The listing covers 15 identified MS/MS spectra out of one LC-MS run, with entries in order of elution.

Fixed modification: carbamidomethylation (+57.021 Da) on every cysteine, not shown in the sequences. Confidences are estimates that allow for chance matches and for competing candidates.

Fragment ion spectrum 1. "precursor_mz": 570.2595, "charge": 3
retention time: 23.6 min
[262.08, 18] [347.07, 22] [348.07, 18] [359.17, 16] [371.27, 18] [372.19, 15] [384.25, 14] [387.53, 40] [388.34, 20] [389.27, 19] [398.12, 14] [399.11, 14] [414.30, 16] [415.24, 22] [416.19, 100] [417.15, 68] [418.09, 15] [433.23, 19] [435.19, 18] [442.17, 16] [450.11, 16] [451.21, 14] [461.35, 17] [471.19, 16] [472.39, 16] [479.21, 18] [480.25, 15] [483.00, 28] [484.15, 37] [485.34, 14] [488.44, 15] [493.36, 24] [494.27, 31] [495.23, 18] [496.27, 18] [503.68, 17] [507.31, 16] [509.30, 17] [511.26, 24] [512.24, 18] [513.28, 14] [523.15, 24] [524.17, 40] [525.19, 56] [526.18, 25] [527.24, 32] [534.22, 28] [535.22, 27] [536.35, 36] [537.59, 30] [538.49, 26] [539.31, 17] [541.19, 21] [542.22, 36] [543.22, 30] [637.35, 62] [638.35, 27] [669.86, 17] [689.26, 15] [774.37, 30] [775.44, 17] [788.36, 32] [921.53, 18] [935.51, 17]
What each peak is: 523.15 is y4, 637.35 is y5, 774.37 is y6, 921.53 is y7, 461.35 is y7++, 669.86 is y11++, 371.27 is b3, 689.26 is b6, 788.36 is b7, 935.51 is b8, 638.35 is y5 13C, 775.44 is y6 13C
Candidate: RVDSACVFHNCSTR (probable)
Modifications: only the fixed ones
Taxon: Trypanosoma cruzi

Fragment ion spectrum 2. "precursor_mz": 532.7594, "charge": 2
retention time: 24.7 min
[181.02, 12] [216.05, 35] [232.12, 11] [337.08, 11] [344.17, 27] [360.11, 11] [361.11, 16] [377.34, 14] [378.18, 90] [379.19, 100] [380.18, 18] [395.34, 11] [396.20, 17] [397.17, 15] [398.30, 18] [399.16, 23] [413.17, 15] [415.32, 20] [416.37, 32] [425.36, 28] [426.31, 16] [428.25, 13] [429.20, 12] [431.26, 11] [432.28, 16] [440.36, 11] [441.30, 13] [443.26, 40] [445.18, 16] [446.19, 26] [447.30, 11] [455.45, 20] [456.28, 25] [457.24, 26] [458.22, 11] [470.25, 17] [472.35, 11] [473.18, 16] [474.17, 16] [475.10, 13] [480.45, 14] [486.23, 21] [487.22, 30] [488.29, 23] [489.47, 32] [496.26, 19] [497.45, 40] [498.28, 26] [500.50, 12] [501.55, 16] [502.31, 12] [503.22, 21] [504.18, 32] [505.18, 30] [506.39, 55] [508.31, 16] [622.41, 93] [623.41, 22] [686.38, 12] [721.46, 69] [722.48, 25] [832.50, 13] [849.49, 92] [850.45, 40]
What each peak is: 232.12 is y2, 379.19 is y3, 508.31 is y4, 622.41 is y5, 721.46 is y6, 849.49 is y7, 489.47 is y8++, 216.05 is b2, 344.17 is b3, 443.26 is b4, 686.38 is b6, 425.36 is y7++ or b4-H2O, 380.18 is y3 13C, 623.41 is y5 13C, 722.48 is y6 13C, 850.45 is y7 13C
Candidate: SQQVNEFGR (secure)
Modifications: none
Taxon: Trypanosoma cruzi

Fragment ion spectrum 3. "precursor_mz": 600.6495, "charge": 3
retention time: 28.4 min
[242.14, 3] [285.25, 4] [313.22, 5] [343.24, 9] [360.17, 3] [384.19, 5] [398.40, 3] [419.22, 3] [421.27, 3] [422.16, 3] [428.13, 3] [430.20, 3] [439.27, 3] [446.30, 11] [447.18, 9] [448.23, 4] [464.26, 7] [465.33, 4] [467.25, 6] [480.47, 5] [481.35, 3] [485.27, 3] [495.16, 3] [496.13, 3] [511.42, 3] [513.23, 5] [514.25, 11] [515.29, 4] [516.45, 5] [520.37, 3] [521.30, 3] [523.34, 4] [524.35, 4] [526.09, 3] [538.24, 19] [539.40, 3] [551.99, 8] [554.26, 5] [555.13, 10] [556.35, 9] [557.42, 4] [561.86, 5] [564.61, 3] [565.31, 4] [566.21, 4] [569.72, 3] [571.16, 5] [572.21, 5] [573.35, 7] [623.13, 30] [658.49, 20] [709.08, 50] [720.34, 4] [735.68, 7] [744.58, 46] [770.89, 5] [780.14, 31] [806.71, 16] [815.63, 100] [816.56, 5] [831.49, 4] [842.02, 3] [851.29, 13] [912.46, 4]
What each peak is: 343.24 is y3, 551.99 is y11++, 623.13 is y13++, 658.49 is y14++, 709.08 is y15++, 744.58 is y16++, 780.14 is y17++, 815.63 is y18++, 851.29 is y19++, 242.14 is b3, 313.22 is b4, 384.19 is b5, 485.27 is b6, 538.24 is b7-H2O or y18-H2O+++
Candidate: VAAAATAAAAATGSTRDPAR (secure)
Modifications: none
Taxon: Trypanosoma cruzi

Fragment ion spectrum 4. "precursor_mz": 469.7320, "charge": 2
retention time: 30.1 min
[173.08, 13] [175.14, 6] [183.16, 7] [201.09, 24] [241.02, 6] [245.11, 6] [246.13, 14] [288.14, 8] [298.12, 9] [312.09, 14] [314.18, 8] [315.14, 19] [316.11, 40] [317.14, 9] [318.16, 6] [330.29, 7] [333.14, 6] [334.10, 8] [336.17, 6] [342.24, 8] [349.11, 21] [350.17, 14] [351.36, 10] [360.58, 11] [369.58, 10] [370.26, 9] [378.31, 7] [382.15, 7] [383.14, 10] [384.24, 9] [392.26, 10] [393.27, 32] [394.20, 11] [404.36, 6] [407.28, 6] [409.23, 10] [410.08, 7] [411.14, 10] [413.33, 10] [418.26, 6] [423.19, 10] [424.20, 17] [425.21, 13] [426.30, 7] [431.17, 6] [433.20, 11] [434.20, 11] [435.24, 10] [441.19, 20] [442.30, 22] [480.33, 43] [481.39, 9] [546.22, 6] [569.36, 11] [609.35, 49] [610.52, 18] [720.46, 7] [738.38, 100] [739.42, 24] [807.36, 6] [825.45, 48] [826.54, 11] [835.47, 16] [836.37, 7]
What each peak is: 175.14 is y1, 246.13 is y2, 393.27 is y3, 480.33 is y4, 609.35 is y5, 738.38 is y6, 825.45 is y7, 413.33 is y7++, 201.09 is b2, 330.29 is b3, 546.22 is b5, 720.46 is y6-H2O, 807.36 is y7-H2O, 183.16 is b2-H2O, 441.19 is b4-H2O, 173.08 is a2, 394.20 is y3 13C, 481.39 is y4 13C, 610.52 is y5 13C, 739.42 is y6 13C, 826.54 is y7 13C
Candidate: LSEESFAR (secure)
Modifications: none

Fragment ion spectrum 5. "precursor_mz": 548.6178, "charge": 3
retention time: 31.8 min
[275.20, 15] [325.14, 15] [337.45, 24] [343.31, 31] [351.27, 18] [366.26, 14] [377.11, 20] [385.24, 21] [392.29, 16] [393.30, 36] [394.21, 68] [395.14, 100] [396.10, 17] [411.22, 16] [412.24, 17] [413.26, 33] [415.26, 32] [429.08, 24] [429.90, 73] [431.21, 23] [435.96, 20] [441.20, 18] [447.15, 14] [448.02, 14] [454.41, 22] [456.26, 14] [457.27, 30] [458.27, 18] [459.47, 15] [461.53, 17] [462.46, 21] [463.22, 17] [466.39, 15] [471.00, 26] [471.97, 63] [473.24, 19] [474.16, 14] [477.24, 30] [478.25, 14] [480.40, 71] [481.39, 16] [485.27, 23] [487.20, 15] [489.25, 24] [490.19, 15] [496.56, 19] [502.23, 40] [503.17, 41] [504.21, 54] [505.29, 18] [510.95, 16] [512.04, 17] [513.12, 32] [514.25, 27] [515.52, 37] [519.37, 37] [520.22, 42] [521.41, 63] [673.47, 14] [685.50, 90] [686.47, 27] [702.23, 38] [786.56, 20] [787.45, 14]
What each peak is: 275.20 is y2, 343.31 is y6++, 786.56 is y7, 673.47 is b6, 429.90 is b8++, 480.40 is b9++, 394.21 is b7++ or y7++, 685.50 is y6 or b13++
Candidate: HLATSYNATPELAQK (probable)
Modifications: none
Taxon: Trypanosoma cruzi

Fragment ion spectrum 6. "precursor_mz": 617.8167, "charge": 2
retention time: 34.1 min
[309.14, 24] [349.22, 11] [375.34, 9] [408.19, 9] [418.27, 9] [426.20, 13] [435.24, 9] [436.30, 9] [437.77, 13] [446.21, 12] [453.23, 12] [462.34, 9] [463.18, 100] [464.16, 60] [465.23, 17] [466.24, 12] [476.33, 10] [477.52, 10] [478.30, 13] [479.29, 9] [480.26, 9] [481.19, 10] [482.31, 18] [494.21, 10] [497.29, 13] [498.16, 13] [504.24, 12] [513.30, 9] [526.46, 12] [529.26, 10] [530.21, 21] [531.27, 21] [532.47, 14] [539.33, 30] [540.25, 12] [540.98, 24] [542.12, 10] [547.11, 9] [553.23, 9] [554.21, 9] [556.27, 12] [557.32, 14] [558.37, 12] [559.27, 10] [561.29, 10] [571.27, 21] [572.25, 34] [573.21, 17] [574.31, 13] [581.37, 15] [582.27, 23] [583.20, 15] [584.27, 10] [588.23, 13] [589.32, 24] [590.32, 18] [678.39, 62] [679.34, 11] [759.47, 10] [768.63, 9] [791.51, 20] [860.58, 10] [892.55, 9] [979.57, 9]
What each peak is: 349.22 is y3, 478.30 is y4, 678.39 is y6, 791.51 is y7, 892.55 is y8, 979.57 is y9, 557.32 is b6, 426.20 is b5-H2O, 539.33 is b6-H2O, 540.25 is b6-H2O 13C, 679.34 is y6 13C
Candidate: AALSTIAEESSR (secure)
Modifications: none
Taxon: Trypanosoma cruzi

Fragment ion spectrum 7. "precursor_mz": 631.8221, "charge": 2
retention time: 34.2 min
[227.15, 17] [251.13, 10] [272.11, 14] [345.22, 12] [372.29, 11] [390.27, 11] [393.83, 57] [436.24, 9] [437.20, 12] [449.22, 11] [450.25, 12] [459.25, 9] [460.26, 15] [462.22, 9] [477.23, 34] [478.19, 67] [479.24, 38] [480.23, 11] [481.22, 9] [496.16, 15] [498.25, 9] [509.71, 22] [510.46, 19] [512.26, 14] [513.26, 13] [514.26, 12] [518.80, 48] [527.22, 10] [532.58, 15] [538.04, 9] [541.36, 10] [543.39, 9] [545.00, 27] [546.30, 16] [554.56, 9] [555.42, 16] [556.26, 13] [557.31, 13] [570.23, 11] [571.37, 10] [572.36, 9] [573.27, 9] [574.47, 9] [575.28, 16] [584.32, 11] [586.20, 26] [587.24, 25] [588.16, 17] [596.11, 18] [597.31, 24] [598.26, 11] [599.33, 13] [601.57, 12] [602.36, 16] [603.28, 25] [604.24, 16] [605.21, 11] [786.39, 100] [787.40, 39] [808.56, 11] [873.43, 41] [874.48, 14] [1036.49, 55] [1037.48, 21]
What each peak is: 272.11 is y2, 602.36 is y6, 345.22 is y7++, 786.39 is y8, 393.83 is y8++, 873.43 is y9, 437.20 is y9++, 1036.49 is y10, 518.80 is y10++, 575.28 is y11++, 227.15 is b2, 390.27 is b3, 477.23 is b4, 574.47 is b5, 527.22 is y5-H2O, 584.32 is y6-H2O, 372.29 is b3-H2O, 459.25 is b4-H2O, 449.22 is a4, 546.30 is a5, 787.40 is y8 13C, 874.48 is y9 13C, 1037.48 is y10 13C
Candidate: LLYSPSGGSEPR (secure)
Modifications: none
Taxon: Trypanosoma cruzi

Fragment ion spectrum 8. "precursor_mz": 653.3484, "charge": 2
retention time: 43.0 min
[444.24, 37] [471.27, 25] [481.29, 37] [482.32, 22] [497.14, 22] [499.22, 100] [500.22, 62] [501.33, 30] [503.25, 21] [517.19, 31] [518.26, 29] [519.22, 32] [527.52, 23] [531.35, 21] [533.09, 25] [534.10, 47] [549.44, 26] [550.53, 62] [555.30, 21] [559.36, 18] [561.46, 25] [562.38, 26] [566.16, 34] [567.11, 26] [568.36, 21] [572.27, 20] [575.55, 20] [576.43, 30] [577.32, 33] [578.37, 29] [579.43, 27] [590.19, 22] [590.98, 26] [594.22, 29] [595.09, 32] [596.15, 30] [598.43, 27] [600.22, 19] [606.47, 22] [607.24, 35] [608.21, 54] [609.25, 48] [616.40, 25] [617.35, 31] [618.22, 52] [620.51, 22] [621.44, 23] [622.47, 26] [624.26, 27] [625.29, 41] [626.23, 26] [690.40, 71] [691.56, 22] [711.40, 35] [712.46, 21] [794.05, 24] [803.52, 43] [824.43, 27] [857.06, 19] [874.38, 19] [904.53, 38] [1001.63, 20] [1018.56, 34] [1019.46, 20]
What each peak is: 561.46 is y5, 690.40 is y6, 803.52 is y7, 904.53 is y8, 1018.56 is y9, 559.36 is y10++, 503.25 is b5, 616.40 is b6, 598.43 is b6-H2O, 691.56 is y6 13C, 1019.46 is y9 13C
Candidate: STVNTIESVVEK (secure)
Modifications: none
Taxon: Trypanosoma cruzi

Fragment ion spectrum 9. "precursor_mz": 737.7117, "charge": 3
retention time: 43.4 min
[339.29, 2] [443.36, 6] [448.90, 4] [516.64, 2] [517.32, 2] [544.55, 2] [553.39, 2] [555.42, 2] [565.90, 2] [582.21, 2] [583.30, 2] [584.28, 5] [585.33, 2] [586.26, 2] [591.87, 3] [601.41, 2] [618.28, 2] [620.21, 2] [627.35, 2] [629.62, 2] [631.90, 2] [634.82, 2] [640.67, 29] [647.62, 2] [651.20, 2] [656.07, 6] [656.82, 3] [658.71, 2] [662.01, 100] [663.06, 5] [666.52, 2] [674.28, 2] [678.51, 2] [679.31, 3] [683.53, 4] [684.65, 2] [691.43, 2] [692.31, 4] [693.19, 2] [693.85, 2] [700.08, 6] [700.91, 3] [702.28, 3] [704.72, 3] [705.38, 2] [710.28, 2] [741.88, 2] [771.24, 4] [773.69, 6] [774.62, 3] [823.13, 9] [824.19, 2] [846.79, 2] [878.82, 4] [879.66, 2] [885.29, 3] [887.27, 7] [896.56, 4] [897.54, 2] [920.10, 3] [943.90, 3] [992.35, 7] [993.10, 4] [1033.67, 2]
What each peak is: 443.36 is y5, 896.56 is y9, 823.13 is y15++, 662.01 is y18+++, 666.52 is b6, 897.54 is y9 13C
Candidate: IDPLQVDHLM[+15.9949]HPNIEPGAAK (secure)
Modifications: oxidation on M10
Taxon: Trypanosoma cruzi

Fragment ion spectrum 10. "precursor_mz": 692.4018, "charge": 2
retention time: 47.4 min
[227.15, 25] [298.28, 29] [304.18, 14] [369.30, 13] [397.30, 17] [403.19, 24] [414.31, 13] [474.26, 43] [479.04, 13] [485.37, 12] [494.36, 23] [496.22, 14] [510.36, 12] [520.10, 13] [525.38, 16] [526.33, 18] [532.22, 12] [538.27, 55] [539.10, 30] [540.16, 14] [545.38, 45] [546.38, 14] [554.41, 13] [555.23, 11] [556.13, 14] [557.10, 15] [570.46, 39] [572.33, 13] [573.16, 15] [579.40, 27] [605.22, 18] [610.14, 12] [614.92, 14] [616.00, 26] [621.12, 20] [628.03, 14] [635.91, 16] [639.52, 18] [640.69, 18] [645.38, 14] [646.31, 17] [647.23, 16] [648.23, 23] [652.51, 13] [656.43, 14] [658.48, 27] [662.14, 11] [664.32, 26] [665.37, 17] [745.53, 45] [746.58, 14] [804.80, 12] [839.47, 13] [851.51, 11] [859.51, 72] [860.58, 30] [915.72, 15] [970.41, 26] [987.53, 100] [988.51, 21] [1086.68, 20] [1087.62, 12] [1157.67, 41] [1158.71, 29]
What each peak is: 304.18 is y2, 403.19 is y3, 474.26 is y4, 545.38 is y5, 658.48 is y6, 745.53 is y7, 859.51 is y8, 987.53 is y9, 494.36 is y9++, 1086.68 is y10, 1157.67 is y11, 579.40 is y11++, 635.91 is y12++, 227.15 is b2, 298.28 is b3, 397.30 is b4, 525.38 is b5, 639.52 is b6, 839.47 is b8, 570.46 is y11-H2O++, 369.30 is a4, 546.38 is y5 13C, 746.58 is y7 13C, 860.58 is y8 13C, 988.51 is y9 13C, 1087.62 is y10 13C, 1158.71 is y11 13C
Candidate: LIAVQNSLAAVER (secure)
Modifications: none
Taxon: Trypanosoma cruzi

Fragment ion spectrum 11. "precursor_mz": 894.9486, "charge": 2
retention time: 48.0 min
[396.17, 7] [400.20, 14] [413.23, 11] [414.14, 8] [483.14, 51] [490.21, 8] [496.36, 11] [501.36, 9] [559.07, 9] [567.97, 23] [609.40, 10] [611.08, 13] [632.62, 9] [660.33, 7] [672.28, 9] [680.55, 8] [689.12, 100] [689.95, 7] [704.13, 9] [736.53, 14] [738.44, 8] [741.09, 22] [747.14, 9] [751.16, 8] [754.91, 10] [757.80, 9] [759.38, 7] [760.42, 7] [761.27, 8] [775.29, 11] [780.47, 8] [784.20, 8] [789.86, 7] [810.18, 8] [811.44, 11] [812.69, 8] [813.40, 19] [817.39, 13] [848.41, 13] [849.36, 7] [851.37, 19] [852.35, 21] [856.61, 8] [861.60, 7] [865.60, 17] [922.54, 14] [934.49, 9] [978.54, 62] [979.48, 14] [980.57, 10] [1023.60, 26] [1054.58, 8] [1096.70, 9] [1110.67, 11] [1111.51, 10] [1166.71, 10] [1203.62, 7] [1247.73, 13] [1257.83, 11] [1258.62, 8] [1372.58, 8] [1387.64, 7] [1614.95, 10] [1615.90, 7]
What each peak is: 736.53 is y6, 922.54 is y8, 1023.60 is y9, 1110.67 is y10, 1257.83 is y11, 760.42 is y13++, 810.18 is y14++, 1614.95 is b15, 738.44 is a7, 1111.51 is y10 13C, 1615.90 is b15 13C
Candidate: AVVFDFSTADAQAYKR (probable)
Modifications: none
Taxon: Trypanosoma cruzi

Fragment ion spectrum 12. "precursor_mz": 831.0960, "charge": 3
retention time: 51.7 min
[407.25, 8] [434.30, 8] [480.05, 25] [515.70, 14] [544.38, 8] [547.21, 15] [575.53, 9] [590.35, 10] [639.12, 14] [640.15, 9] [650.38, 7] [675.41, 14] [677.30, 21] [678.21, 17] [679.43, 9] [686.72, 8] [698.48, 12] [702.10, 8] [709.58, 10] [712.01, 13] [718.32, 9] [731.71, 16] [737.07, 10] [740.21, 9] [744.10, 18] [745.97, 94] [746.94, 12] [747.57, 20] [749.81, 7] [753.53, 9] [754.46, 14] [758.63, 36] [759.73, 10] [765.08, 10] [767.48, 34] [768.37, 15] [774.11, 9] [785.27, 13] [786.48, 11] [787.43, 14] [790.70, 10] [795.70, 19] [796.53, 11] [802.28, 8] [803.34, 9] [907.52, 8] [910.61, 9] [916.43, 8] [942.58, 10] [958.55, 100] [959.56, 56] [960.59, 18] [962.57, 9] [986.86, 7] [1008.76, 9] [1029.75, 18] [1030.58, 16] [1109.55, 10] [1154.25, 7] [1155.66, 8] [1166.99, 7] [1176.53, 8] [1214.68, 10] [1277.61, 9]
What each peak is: 790.70 is y7, 958.55 is y9, 480.05 is y9++, 1029.75 is y10, 747.57 is b7, 1214.68 is b12, 767.48 is b15++, 1008.76 is b20++, 758.63 is b15-H2O++, 959.56 is y9 13C
Candidate: VETGTMKPGDVVTFAPANVTTEVK (probable)
Modifications: none
Taxon: Trypanosoma cruzi

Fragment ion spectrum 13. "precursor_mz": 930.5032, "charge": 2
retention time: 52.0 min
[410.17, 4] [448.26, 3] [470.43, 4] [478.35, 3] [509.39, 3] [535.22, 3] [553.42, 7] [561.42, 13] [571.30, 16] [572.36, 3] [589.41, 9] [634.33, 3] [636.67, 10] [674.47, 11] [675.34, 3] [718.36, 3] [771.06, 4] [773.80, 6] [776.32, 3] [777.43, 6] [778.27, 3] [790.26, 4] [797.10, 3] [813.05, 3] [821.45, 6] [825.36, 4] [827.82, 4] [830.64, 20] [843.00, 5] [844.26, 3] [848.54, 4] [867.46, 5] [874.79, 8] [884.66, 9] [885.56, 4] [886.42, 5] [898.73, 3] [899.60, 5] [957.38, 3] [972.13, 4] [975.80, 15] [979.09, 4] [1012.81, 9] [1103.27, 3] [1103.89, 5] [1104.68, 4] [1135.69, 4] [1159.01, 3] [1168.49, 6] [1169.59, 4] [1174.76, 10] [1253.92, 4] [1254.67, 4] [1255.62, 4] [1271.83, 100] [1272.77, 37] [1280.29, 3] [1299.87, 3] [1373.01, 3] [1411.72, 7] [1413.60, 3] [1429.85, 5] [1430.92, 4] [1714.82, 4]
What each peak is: 561.42 is y5, 674.47 is y6, 975.80 is y9, 1103.89 is y10, 1174.76 is y11, 1271.83 is y12, 636.67 is y12++, 1373.01 is y13, 1429.85 is y14, 830.64 is y16++, 589.41 is b6, 885.56 is b9, 1299.87 is b13, 1253.92 is y12-H2O, 470.43 is b5-H2O, 571.30 is b6-H2O, 867.46 is b9-H2O, 675.34 is y6 13C, 1272.77 is y12 13C, 1430.92 is y14 13C
Candidate: SLTEGTPAQTTVLSEVVK (secure)
Modifications: none
Taxon: Trypanosoma cruzi

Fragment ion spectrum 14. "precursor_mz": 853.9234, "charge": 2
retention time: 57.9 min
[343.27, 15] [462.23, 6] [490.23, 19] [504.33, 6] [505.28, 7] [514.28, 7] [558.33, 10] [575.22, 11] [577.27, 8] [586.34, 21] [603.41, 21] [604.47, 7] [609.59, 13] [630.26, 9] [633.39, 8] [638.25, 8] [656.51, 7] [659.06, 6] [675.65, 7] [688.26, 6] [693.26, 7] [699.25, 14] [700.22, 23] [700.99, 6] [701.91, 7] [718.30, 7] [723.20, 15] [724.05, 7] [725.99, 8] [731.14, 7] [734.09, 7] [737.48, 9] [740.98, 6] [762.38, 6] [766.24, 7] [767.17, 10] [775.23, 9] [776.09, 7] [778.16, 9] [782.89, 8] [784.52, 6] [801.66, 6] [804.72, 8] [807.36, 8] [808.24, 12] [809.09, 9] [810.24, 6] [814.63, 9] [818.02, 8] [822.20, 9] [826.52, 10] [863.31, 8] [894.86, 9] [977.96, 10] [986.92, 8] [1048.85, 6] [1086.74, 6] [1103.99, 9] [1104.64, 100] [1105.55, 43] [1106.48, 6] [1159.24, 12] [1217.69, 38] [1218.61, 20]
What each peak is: 504.33 is y6, 633.39 is y7, 1104.64 is y11, 1217.69 is y12, 609.59 is y12++, 343.27 is b3, 490.23 is b4, 603.41 is b5, 586.34 is b5-NH3, 462.23 is a4, 604.47 is b5 13C, 1105.55 is y11 13C, 1218.61 is y12 13C
Candidate: DNLFLPNM[+15.9949]LEAAGTGK (probable)
Modifications: oxidation on M8
Taxon: Trypanosoma cruzi

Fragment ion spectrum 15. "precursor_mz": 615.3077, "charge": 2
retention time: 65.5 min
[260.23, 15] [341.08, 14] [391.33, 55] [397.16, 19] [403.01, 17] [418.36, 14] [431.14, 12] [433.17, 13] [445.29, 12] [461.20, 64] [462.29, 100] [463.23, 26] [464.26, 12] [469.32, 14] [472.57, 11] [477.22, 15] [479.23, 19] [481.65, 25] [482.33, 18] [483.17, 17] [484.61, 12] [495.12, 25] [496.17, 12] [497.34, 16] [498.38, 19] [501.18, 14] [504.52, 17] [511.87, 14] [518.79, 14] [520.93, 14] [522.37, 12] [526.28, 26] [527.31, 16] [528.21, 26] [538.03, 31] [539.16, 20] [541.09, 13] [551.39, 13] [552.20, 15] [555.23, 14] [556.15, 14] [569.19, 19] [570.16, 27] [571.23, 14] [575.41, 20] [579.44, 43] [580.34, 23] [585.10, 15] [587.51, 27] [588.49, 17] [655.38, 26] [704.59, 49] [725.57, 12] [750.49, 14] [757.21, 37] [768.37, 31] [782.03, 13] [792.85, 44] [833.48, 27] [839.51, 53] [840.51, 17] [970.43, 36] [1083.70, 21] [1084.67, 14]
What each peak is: 260.23 is y2, 391.33 is y3, 462.29 is y4, 575.41 is y5, 704.59 is y6, 833.48 is y7, 397.16 is b4, 526.28 is b5, 655.38 is b6, 768.37 is b7, 839.51 is b8, 970.43 is b9, 1083.70 is b10, 445.29 is y4-NH3, 750.49 is b7-H2O, 463.23 is y4 13C, 840.51 is b8 13C, 1084.67 is b10 13C
Candidate: [-17.0265]-QGVEEELAMLK (secure)
Modifications: cyclisation to pyroglutamate on the N-terminus
Taxon: Trypanosoma cruzi

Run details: The sample was obtained from Trypanosoma cruzi Dm28c. The sample: strain: Dm28c; genotype: wild type. enzyme=trypsin. Source instrument: LTQ Orbitrap XL ETD. Fragment m/z values are accurate only to about 0.5.